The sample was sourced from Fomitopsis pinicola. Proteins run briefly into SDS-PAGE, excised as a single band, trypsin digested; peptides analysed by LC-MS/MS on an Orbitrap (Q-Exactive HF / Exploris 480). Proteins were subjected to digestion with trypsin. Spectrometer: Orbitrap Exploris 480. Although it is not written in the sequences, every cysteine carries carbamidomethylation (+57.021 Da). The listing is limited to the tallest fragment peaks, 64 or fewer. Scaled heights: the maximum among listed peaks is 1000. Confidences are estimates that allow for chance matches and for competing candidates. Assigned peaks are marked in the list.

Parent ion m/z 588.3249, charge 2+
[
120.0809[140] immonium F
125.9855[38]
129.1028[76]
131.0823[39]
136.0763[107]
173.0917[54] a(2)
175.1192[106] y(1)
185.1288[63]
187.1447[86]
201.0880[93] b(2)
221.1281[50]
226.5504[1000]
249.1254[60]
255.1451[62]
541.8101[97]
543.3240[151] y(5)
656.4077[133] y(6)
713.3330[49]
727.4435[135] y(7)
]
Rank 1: AETFAITAPVR
Assignment confidence: very high
Theoretical neutral mass: 1174.6346 Da
Mass error: +0.5 ppm
Matched intensity: 32%